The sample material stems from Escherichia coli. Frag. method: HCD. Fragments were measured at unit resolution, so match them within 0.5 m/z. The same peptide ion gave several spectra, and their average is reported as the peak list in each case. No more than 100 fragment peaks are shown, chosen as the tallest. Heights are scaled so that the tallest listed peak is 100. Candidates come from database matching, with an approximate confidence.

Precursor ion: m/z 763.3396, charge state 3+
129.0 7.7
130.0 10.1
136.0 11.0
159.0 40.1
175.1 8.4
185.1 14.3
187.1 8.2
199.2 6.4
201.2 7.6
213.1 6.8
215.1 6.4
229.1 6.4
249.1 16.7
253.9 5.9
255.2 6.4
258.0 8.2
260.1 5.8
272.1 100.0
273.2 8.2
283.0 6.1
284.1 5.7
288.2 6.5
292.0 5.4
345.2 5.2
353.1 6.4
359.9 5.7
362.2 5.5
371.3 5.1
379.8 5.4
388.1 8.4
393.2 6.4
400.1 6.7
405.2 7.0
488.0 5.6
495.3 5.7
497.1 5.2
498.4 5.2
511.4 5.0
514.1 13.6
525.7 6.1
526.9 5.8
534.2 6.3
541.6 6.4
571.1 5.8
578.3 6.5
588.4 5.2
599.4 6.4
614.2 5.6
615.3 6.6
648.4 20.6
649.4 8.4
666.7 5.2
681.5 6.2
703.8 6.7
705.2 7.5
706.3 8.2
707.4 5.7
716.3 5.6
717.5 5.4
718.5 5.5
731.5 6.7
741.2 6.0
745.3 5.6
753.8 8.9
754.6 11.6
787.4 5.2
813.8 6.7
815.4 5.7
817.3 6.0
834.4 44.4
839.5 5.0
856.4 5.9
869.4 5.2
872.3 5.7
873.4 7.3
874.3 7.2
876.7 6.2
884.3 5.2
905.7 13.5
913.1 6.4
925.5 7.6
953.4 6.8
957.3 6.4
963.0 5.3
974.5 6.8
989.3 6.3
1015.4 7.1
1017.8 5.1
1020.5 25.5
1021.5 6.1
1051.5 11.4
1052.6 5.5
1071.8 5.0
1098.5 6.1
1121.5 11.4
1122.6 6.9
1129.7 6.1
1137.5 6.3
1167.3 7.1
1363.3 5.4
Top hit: IYQEFEGDNATWWNFDPR (very strong)
Molecular formula: C106H138N26O32
Cleavages seen: 8 of 17
Source protein: RNA polymerase-associated protein RapA (rapA, P60240)
Protein's organism: Escherichia coli
Order not fixed by the main ion series: I1-Q3, E4-F5, E6-A10, N14-D16
Assigned peaks:
* 175.1 = y1+
* 272.1 = y2+
* 648.4 = y5+
* 834.4 = y6+
* 1020.5 = y7+
* 1121.5 = y8+
* 405.2 = b3+
* 681.5 = b5+
* 255.2 = y2-NH3+
* 249.1 = a2+
* 136.0 = immonium Y
* 159.0 = immonium W
* 649.4 = y5+ 13C
* 1021.5 = y7+ 13C
* 1122.6 = y8+ 13C